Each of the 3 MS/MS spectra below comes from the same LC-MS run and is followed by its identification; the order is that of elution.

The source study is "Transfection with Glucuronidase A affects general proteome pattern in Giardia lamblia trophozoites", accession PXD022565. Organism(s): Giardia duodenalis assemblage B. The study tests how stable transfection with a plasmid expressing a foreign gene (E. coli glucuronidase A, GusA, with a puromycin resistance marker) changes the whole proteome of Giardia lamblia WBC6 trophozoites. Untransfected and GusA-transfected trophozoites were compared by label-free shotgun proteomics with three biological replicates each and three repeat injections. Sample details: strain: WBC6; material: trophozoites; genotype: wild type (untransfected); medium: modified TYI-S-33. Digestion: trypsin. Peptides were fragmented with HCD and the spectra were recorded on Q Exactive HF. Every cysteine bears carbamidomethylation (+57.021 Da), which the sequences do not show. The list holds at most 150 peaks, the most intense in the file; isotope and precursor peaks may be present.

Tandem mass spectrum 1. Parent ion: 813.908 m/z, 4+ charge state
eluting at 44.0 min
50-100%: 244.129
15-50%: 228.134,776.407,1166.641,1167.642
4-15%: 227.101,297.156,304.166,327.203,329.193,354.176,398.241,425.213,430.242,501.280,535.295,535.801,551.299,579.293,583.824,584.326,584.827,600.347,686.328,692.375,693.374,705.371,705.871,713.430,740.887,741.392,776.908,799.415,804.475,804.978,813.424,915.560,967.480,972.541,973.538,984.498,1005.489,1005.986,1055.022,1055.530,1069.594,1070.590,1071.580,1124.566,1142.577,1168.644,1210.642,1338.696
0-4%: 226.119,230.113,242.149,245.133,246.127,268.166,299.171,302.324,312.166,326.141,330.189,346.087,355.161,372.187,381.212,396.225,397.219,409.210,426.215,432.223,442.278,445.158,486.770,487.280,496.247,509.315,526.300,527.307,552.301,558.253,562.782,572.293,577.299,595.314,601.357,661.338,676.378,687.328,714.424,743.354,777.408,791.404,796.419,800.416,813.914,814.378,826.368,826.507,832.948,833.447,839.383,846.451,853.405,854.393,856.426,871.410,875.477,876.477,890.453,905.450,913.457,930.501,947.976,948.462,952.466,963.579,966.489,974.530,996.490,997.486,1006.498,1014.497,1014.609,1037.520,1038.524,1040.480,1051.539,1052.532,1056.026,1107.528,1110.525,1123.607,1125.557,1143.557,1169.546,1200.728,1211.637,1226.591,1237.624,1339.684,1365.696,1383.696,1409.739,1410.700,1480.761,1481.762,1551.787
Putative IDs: {"VQVAQCIGGTQVDDDIAAAQSCHLIVATPGR at M+2": "99%"}
Peak identities:
b_2: 228.134
internal QVA: 299.171
y_3-NH3: 312.166
b_3: 327.203
y_3: 329.193
internal DDD: 346.087
b_4-NH3: 381.212
b_4: 398.241
y_4: 430.242
internal VDDD: 445.158
y_5: 501.280
b_5: 526.300
b_5 isotope: 527.307
y_6: 600.347
y_12-NH3++: 661.338
b_6: 686.328
b_6 isotope: 687.328
y_13++: 705.371
y_13++ isotope: 705.871
y_7: 713.430
y_14++: 740.887
y_14++ isotope: 741.392
y_15++: 776.407
y_15++ isotope: 776.908
y_15++ 2nd isotope: 777.408
b_7: 799.415
b_7 isotope: 800.416
y_8: 826.507
y_16++: 832.948
y_16++ isotope: 833.447
b_8: 856.426
y_17++: 890.453
b_9: 913.457
y_18++: 947.976
y_9: 963.579
b_10-H2O: 996.490
b_10-H2O isotope: 997.486
y_19++: 1005.489
y_19++ isotope: 1005.986
b_10: 1014.497
y_20++: 1055.022
y_20++ isotope: 1055.530
y_20++ 2nd isotope: 1056.026
y_21-NH3++: 1110.525
y_10: 1123.607
b_11-H2O: 1124.566
b_11: 1142.577
y_11: 1210.642
y_11 isotope: 1211.637
y_24++: 1226.591
y_12: 1338.696
y_13: 1409.739
y_14: 1480.761
y_14 isotope: 1481.762
y_15: 1551.787

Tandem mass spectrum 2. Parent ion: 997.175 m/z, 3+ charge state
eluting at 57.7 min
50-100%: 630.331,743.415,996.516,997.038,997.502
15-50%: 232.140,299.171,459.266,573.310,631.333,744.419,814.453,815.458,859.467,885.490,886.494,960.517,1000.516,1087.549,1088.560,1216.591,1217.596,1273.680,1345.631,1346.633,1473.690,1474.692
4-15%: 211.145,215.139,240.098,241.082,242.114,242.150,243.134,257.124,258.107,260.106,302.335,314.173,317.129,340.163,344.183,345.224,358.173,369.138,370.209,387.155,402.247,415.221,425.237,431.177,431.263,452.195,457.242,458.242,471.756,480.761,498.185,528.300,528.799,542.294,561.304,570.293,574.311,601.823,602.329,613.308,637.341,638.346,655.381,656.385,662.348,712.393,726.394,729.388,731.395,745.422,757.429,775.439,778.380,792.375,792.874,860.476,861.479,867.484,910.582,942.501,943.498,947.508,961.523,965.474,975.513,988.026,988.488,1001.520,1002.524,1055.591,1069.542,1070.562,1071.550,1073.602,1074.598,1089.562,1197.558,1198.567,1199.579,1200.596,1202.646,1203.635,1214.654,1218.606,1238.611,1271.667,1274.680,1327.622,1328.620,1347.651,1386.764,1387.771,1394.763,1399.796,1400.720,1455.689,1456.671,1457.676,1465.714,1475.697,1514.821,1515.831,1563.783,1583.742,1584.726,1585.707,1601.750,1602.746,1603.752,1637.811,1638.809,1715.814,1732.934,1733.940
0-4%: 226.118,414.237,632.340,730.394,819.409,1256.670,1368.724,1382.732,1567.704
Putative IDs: {"NALKDLGFTIEALQQEESDAALGNGGLGR at M+2": "99%"}
Peak identities:
internal TI: 215.139
y_2: 232.140
internal QE-H2O: 240.098
internal LQ: 242.150
internal IE: 243.134
internal QQ: 257.124
internal QE: 258.107
b_3: 299.171
internal IEA: 314.173
internal TIE: 344.183
y_3: 345.224
internal LQQ: 370.209
y_4: 402.247
internal KDLG: 414.237
internal TIEA: 415.221
y_5: 459.266
b_9-H2O++: 471.756
b_9++: 480.761
b_10-H2O++: 528.300
b_10-H2O++ isotope: 528.799
b_5: 542.294
y_6: 573.310
y_6 isotope: 574.311
b_11++: 601.823
b_11++ isotope: 602.329
y_7-NH3: 613.308
y_7: 630.331
y_7 isotope: 631.333
y_7 2nd isotope: 632.340
b_12++: 637.341
b_6: 655.381
b_6 isotope: 656.385
b_7: 712.393
y_8-NH3: 726.394
y_8: 743.415
y_8 isotope: 744.419
y_8 2nd isotope: 745.422
y_16-H2O++: 792.375
y_16-H2O++ isotope: 792.874
y_9: 814.453
y_9 isotope: 815.458
b_8: 859.467
b_8 isotope: 860.476
b_8 2nd isotope: 861.479
y_10: 885.490
y_10 isotope: 886.494
b_9-H2O: 942.501
b_9-H2O isotope: 943.498
b_9: 960.517
b_9 isotope: 961.523
y_11: 1000.516
y_11 isotope: 1001.520
y_11 2nd isotope: 1002.524
b_10-H2O: 1055.591
y_12-H2O: 1069.542
b_10: 1073.602
b_10 isotope: 1074.598
y_12: 1087.549
y_12 isotope: 1088.560
y_12 2nd isotope: 1089.562
b_11: 1202.646
y_13: 1216.591
y_13 isotope: 1217.596
y_13 2nd isotope: 1218.606
b_12: 1273.680
b_12 isotope: 1274.680
y_14-H2O: 1327.622
y_14-H2O isotope: 1328.620
y_14: 1345.631
y_14 isotope: 1346.633
b_13: 1386.764
b_13 isotope: 1387.771
y_15-H2O: 1455.689
y_15-NH3: 1456.671
y_15-NH3 isotope: 1457.676
y_15: 1473.690
y_15 isotope: 1474.692
y_15 2nd isotope: 1475.697
b_14: 1514.821
b_14 isotope: 1515.831
y_16-H2O: 1583.742
y_16-NH3: 1584.726
y_16: 1601.750
y_16 isotope: 1602.746
y_16 2nd isotope: 1603.752

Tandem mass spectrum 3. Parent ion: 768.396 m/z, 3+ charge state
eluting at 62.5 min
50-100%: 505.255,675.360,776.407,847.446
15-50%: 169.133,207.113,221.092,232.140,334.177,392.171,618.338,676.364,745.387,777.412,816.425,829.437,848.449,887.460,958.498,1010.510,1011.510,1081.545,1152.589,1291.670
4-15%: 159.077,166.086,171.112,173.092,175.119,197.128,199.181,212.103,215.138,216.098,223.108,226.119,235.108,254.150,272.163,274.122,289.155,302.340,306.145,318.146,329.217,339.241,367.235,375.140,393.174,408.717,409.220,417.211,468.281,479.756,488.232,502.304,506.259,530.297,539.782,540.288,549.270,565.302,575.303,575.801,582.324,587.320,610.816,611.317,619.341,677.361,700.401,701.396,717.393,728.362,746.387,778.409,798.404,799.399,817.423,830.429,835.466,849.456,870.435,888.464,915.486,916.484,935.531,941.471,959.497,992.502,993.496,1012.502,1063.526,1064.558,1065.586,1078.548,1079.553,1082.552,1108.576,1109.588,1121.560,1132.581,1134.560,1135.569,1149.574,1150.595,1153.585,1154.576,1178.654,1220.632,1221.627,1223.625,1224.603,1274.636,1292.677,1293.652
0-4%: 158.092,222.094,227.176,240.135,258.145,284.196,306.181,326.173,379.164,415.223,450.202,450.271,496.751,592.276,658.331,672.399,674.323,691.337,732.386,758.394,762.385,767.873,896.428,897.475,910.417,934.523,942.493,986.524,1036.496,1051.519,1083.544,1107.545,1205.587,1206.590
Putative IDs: {"YGIPVGLTNYAAAYATGLLCGR at M+2": "99%"}
Peak identities:
y_1-NH3: 158.092
internal TG: 159.077
internal PV-CO: 169.133
internal GI: 171.112
internal AT: 173.092
y_1: 175.119
internal PV: 197.128
internal LL-CO: 199.181
internal YA-CO: 207.113
internal LT: 215.138
internal TN: 216.098
b_2: 221.092
b_2 isotope: 222.094
internal LL: 227.176
y_2: 232.140
internal YA: 235.108
internal PVG: 254.150
internal GLT: 272.163
internal LC: 274.122
internal GLL: 284.196
internal YAA: 306.145
a_3: 306.181
b_3: 334.177
internal GIPV: 367.235
y_3-NH3: 375.140
internal TNY: 379.164
y_3: 392.171
internal YATG: 393.174
y_8-H2O++: 415.223
internal TNYA: 450.202
internal PVGLT: 468.281
y_4-NH3: 488.232
y_9-H2O++: 496.751
a_5: 502.304
y_4: 505.255
y_4 isotope: 506.259
b_5: 530.297
internal PVGLTN: 582.324
b_6: 587.320
y_5: 618.338
y_5 isotope: 619.341
y_6-NH3: 658.331
y_6: 675.360
y_6 isotope: 676.364
y_6 2nd isotope: 677.361
b_7: 700.401
y_7-H2O: 758.394
y_7: 776.407
y_7 isotope: 777.412
y_7 2nd isotope: 778.409
y_8-H2O: 829.437
y_8: 847.446
y_8 isotope: 848.449
y_8 2nd isotope: 849.456
b_9-H2O: 897.475
b_9: 915.486
b_9 isotope: 916.484
y_9-H2O: 992.502
y_9: 1010.510
y_9 isotope: 1011.510
y_10-H2O: 1063.526
b_10: 1078.548
b_10 isotope: 1079.553
y_10: 1081.545
y_10 isotope: 1082.552
y_11: 1152.589
y_11 isotope: 1153.585
y_12-NH3: 1206.590
b_12: 1220.632
b_12 isotope: 1221.627
y_12: 1223.625
b_13-NH3: 1274.636
b_13: 1291.670
b_13 isotope: 1292.677